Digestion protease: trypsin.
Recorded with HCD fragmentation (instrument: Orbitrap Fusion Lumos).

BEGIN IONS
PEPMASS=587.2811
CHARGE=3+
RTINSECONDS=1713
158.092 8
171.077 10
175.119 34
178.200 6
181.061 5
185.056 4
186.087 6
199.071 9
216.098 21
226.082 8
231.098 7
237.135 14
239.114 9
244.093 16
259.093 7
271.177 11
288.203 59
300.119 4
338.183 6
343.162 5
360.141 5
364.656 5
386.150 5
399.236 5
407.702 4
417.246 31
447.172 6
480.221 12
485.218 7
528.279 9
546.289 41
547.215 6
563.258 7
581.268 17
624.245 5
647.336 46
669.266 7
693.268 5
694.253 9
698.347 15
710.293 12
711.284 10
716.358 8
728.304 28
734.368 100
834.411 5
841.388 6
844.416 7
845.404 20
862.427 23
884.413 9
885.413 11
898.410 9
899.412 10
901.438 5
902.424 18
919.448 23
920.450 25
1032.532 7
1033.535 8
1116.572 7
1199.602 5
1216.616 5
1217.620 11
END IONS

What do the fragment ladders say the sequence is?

The precursor at m/z 587.2811, charge 3+, has a neutral mass of 1758.821 Da.

y series, C-terminal residue first, counted from water plus a proton (19.018):
y1 175.119: +156.101 = R
y2 288.203: +113.084 = L/I
y3 417.246: +129.043 = E
y4 546.289: +129.043 = E
y5 647.336: +101.047 = T
y6 734.368: +87.032 = S
y7 862.427: +128.059 = Q
y8 919.448: +57.021 = G
y9 1032.532: +113.084 = L/I
From the last y ion to the whole peptide (MH+): 727.30 = an unread stretch

In the b series, reading runs from the N-terminus and begins at a proton (1.007):
b2 244.093: +243.086 = maybe D + Q, or E + N, or G + W; order not shown
b3 343.162: +99.069 = V
b4 480.221: +137.059 = H
b5 581.268: +101.047 = T
b6 728.304: +147.036 = M(+15.99)
b7 841.388: +113.084 = L/I
b8 898.410: +57.022 = G

That gives (243.086 Da)VHTM[+15.9949]LGQSTEELR; these steps do not settle the rest. Each L may be isoleucine.

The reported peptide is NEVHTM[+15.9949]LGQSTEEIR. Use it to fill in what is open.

NE weighs 243.086, for the gap of 243.086.
Total: 1758.821 Da calculated, 1758.821 Da from the precursor.

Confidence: 99%
Assigned peaks: [(158.092, "y1-NH3"), (175.119, "y1"), (186.087, "internal GQ"), (216.098, "a2"), (226.082, "b2-H2O"), (231.098, "internal TE"), (237.135, "internal VH"), (239.114, "internal HT"), (244.093, "b2"), (259.093, "internal EE"), (271.177, "y2-NH3"), (288.203, "y2"), (338.183, "internal VHT"), (343.162, "b3"), (360.141, "internal TEE"), (364.656, "b6++"), (386.150, "internal HTM[+15.9949]"), (399.236, "y3-H2O"), (417.246, "y3"), (447.172, "internal STEE"), (480.221, "b4"), (485.218, "internal VHTM[+15.9949]"), (528.279, "y4-H2O"), (546.289, "y4"), (563.258, "b5-H2O"), (581.268, "b5"), (647.336, "y5"), (710.293, "b6-H2O"), (711.284, "b6-NH3"), (716.358, "y6-H2O"), (728.304, "b6"), (734.368, "y6"), (834.411, "b8-CH4SO"), (841.388, "b7"), (844.416, "y7-H2O"), (845.404, "y7-NH3"), (862.427, "y7"), (898.410, "b8"), (899.412, "b8 13C"), (901.438, "y8-H2O"), (902.424, "y8-NH3"), (919.448, "y8"), (920.450, "y8 13C"), (1032.532, "y9"), (1033.535, "y9 13C"), (1216.616, "y11-CH4SO")]